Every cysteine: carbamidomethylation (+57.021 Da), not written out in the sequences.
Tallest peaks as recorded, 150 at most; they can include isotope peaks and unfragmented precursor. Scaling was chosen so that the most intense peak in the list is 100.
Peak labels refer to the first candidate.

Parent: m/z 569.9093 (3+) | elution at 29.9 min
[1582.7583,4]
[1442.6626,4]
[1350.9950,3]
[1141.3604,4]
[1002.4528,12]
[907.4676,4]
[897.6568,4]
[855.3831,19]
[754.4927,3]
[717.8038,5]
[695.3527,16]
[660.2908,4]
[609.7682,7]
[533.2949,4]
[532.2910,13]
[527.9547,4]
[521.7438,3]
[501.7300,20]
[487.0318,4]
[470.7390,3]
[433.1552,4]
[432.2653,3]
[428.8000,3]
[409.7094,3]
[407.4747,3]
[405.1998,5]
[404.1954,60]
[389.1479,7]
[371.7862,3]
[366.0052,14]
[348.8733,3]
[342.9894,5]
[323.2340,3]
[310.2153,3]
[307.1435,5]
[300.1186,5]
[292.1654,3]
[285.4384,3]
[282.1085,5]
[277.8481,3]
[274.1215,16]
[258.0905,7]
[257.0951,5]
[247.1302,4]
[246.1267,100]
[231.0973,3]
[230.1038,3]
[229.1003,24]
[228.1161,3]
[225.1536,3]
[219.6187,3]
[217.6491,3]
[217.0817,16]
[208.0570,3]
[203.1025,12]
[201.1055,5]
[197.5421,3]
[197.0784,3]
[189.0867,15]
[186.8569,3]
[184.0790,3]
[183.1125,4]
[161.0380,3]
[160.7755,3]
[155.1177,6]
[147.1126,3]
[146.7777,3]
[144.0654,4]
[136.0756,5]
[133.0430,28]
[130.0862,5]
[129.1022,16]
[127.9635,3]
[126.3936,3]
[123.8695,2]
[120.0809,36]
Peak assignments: 246.1267 a2; 404.1954 y3; 120.0809 imm F; 133.0430 a1; 501.7300 y7(2+); 855.3831 y6; 695.3527 y5; 217.0817 int. DT; 129.1022 y1-H2O; 274.1215 b2; 189.0867 int. DT-CO; 532.2910 y4; 1002.4528 y7; 203.1025 int. TT; 389.1479 b3; 609.7682 y9(2+); 258.0905 int. PC; 405.1998 y3 13C; 130.0862 y1-NH3; 307.1435 y2; 136.0756 imm Y; 717.8038 y11(2+); 433.1552 int. DTTD; 533.2949 y4 13C; 247.1302 a2 13C; 660.2908 y10(2+); 292.1654 int. YK; 147.1126 y1
First choice: CLDTTDFCYKPCK (99%)
Monoisotopic mass: 1706.7103 Da
Precursor mass error: -2.4 ppm
Explained intensity: 70%
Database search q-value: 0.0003

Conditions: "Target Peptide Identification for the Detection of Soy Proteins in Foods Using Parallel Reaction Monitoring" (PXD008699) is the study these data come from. Biological source: Glycine max. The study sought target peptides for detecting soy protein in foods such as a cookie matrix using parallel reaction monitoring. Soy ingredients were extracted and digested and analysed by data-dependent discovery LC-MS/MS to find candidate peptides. Digestion enzyme: trypsin. Recorded with HCD fragmentation (instrument: Q Exactive).